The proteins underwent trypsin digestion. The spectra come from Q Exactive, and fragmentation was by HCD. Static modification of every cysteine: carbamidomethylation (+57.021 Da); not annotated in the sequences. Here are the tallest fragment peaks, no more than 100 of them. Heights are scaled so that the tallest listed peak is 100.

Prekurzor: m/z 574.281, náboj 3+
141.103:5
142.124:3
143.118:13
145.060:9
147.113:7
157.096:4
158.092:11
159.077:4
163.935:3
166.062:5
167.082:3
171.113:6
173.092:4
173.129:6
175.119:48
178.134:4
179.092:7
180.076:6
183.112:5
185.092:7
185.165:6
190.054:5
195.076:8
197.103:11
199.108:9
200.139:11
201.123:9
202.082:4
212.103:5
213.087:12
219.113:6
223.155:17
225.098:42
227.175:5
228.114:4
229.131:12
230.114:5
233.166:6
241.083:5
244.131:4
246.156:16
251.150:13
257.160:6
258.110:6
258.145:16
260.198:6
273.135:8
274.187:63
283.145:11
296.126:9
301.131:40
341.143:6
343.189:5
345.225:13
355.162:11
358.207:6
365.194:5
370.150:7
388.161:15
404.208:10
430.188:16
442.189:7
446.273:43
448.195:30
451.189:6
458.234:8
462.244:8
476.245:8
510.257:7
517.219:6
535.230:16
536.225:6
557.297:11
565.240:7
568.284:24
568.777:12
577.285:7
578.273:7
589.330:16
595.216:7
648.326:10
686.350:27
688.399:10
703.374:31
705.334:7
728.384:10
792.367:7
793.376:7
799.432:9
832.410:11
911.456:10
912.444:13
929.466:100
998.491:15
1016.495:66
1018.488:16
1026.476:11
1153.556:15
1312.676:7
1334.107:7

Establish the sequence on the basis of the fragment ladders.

The precursor ion at m/z 574.281 carries charge 3+, so its neutral mass is 1719.821 Da.

y ladder, read from the C-terminal end, beginning with water plus a proton (19.018):
y1 175.119: +156.101 = R
y2 246.156: +71.037 = A
y3 345.225: +99.069 = V
y4 446.273: +101.048 = T
y6 703.374: +257.101 = possibly A + W, or C(+57.02) + P, or E + Q
y7 832.410: +129.036 = E
y8 929.466: +97.056 = P
y9 1016.495: +87.029 = S
y10 1153.556: +137.061 = H
Gap between the last y ion and the whole peptide (MH+): 567.27 = residues left unassigned

From a start of one proton (1.007), the b ions read from the N-terminal end:
b2 145.060: +144.053 = possibly G + S
b3 258.145: +113.085 = L/I
b5 568.284: +310.139 = possibly F + Y
b6 705.334: +137.050 = H
b7 792.367: +87.033 = S

The steps fix [144.053]L[310.139]HSPE[257.101]TVAR, where a mass stands for residues that they leave open. I and L are not distinguished.

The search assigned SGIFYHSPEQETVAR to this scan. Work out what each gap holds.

144.053 Da is SG, whose residues add up to 144.053.
310.139 Da is FY, whose residues add up to 310.132.
257.101 Da is QE, whose residues add up to 257.101.
Total: 1719.822 Da calculated, 1719.821 Da from the precursor.

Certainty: 99%
What each peak is:
y8: 929.466
y9: 1016.495
y1: 175.119
y4: 446.273
int. HS: 225.098
int. YH: 301.131
y6: 703.374
int. FYH: 448.195
y6-NH3: 686.350
b5: 568.284
int. FYHS: 535.230
b3: 258.145
y2: 246.156
int. YHS: 388.161
y10: 1153.556
y9-H2O: 998.491
y3: 345.225
y8-NH3: 912.444
int. GI-CO: 143.118
y2-NH3: 229.131
y10-NH3²⁺: 568.777
y7: 832.410
y1-NH3: 158.092
y5-H2O: 557.297
int. HS-CO: 197.103
int. PEQ: 355.162
y8-H2O: 911.456
b2: 145.060
int. TV: 201.123
int. YH-CO: 273.135
int. SP: 185.092
b6: 705.334
int. YHS-H2O: 370.150
y10²⁺: 577.285
b7 13C: 793.376
b7: 792.367
int. GI: 171.113
int. EQ: 258.110
int. TV-CO: 173.129
int. EQ-CO: 230.114
y6-H2O²⁺: 343.189
int. TV-H2O: 183.112
int. SP-CO: 157.096
int. SP-H2O: 167.082